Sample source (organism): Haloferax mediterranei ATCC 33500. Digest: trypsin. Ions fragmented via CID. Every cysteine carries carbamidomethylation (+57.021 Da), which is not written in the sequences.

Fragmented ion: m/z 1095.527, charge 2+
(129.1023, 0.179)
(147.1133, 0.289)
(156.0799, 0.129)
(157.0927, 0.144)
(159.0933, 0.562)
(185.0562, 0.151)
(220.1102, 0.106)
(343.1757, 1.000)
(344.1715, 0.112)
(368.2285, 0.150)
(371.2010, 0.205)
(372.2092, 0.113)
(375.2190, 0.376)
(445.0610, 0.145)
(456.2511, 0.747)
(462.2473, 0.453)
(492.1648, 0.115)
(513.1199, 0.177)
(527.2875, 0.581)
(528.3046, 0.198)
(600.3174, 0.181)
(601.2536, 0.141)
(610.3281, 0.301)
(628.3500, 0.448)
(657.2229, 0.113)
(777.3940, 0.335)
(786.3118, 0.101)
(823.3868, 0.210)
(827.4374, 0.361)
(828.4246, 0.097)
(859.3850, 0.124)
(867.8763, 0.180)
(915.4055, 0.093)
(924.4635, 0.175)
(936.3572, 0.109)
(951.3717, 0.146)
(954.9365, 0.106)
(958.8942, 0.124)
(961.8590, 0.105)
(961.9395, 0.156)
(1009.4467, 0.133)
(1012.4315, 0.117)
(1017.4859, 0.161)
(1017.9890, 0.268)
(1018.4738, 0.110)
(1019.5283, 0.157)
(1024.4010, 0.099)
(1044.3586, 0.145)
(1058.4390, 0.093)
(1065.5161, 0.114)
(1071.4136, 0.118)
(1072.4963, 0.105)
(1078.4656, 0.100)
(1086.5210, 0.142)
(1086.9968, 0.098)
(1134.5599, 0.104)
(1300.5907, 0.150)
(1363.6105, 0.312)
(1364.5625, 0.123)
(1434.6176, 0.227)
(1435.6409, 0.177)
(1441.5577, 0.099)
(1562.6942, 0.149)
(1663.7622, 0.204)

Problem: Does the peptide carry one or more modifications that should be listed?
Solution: Yes. Modification list: carbamylation on the N-terminus.

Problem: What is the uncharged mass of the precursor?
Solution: 2189.039 Da, which is the difference m/z − 1.00728 multiplied by 2.

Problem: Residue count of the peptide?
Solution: The peptide has 19 residues.

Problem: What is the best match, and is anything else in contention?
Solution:
#1 (+43.01)-LWLATQADNDEIDSLSDLK (high, 90%)

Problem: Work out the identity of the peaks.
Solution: 129.1023 a1; 147.1133 y1; 159.0933 imm W; 343.1757 b2; 375.2190 y3; 462.2473 y4; 527.2875 b4; 610.3281 b5-H2O; 628.3500 b5; 777.3940 y7; 823.3868 y15-H2O^2; 827.4374 b7; 859.3850 y16-NH3^2; 924.4635 y17^2; 1017.4859 y18^2; 1017.9890 y18^2+i; 1019.5283 y9; 1086.5210 precursor-H2O^2; 1086.9968 precursor-NH3^2; 1134.5599 y10; 1300.5907 b11; 1363.6105 y12; 1562.6942 y14; 1663.7622 y15